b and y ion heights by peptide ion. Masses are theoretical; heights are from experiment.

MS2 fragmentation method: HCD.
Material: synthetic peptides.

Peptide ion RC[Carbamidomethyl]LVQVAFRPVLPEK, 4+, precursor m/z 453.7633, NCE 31
[147.113,27%] <y(1)>
[187.108,1%] <y(3)^2>
[215.615,1%] <b(3)^2>
[265.149,5%] <b(4)^2>
[276.155,6%] <y(2)>
[317.139,50%] <b(2)>
[329.179,4%] <b(5)^2>
[373.208,63%] <y(3)>
[419.761,2%] <y(7)^2>
[430.223,100%] <b(3)>
[486.292,7%] <y(4)>
[493.295,18%] <y(8)^2>
[528.814,64%] <y(9)^2>
[529.292,97%] <b(4)>
[578.348,56%] <y(10)^2>
[642.377,20%] <y(11)^2>
[657.350,36%] <b(5)>
[663.877,2%] <b(11)^2>
[682.413,6%] <y(6)>
[756.419,1%] <b(6)>
[838.515,2%] <y(7)>
[985.583,4%] <y(8)>
[1056.620,8%] <y(9)>

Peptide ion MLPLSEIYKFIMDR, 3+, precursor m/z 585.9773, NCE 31
[175.119,7%] <y(1)>
[245.132,13%] <b(2)>
[405.221,2%] <y(6)^2>
[421.186,7%] <y(3)>
[486.752,2%] <y(7)^2>
[534.270,8%] <y(4)>
[543.294,3%] <y(8)^2>
[607.816,2%] <y(9)^2>
[651.332,41%] <y(10)^2>
[681.339,19%] <y(5)>
[707.874,25%] <y(11)^2>
[756.400,100%] <y(12)^2>
[809.434,9%] <y(6)>
[812.942,4%] <y(13)^2>
[972.497,14%] <y(7)>
[1085.581,6%] <y(8)>
[1214.624,2%] <y(9)>
[1301.656,9%] <y(10)>

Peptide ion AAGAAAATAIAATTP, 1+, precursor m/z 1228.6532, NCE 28
[271.140,4%] <b(4)>
[342.177,12%] <b(5)>
[413.214,27%] <b(6)>
[484.251,31%] <b(7)>
[585.299,46%] <b(8)>
[656.336,67%] <b(9)>
[769.420,100%] <b(10)>
[840.457,74%] <b(11)>
[911.495,39%] <b(12)>
[1012.542,8%] <b(13)>
[1113.590,2%] <b(14)>

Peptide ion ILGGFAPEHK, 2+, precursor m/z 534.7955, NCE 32
[147.113,5%] <y(1)>
[227.175,32%] <b(2)>
[284.172,25%] <y(2)>
[341.218,1%] <b(4)>
[364.690,2%] <y(6)^2>
[393.201,4%] <y(7)^2>
[413.214,2%] <y(3)>
[421.711,12%] <y(8)^2>
[478.253,16%] <y(9)^2>
[510.267,56%] <y(4)>
[581.304,18%] <y(5)>
[728.373,6%] <y(6)>
[785.394,10%] <y(7)>
[842.416,100%] <y(8)>
[955.500,17%] <y(9)>